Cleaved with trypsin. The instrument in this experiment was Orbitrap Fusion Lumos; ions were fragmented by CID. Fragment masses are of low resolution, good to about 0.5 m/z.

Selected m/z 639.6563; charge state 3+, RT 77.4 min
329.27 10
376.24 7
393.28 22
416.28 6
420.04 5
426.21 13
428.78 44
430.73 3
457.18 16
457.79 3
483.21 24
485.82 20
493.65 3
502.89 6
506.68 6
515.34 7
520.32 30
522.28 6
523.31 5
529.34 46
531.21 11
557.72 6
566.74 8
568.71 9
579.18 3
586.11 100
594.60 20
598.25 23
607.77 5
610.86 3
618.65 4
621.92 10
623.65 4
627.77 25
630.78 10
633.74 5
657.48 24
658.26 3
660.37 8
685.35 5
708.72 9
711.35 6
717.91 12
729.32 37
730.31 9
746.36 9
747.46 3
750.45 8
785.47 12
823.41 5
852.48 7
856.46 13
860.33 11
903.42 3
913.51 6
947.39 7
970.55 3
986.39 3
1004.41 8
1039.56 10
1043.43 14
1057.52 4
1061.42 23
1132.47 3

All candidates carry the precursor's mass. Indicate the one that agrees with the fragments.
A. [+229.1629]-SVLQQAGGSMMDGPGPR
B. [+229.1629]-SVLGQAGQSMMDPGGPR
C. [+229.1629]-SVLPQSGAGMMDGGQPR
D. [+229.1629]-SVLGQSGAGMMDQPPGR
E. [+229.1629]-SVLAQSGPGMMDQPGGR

A: [+229.1629]-SVLQQAGGSMMDGPGPR. b and y ions with a match: 23 for A, 15 for B, 3 for C, 6 for D and 3 for E.

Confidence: 99%
Fragment assignments: [(586.11, "b10-H2O^2"), (529.34, "b3 or b9^2"), (428.78, "b6^2"), (729.32, "y7"), (520.32, "b9-H2O^2"), (483.21, "y5"), (657.48, "b4"), (598.25, "y6"), (1061.42, "y11"), (393.28, "b5^2"), (485.82, "b8^2"), (1043.43, "y11-H2O"), (426.21, "y4"), (856.46, "b6"), (785.47, "b5"), (717.91, "b12^2"), (860.33, "y8"), (531.21, "y11^2"), (630.78, "y13^2"), (329.27, "y3 or b4^2"), (621.92, "y13-H2O^2"), (1039.56, "b9-H2O"), (746.36, "b13^2"), (730.31, "y7 isotope"), (708.72, "b12-H2O^2"), (566.74, "y12^2"), (660.37, "b11^2"), (1004.41, "y10"), (947.39, "y9"), (502.89, "y10^2"), (711.35, "y7-H2O"), (416.28, "b2"), (913.51, "b7"), (823.41, "b15^2"), (1057.52, "b9"), (430.73, "y8^2"), (1132.47, "y12"), (970.55, "b8"), (986.39, "y10-H2O")]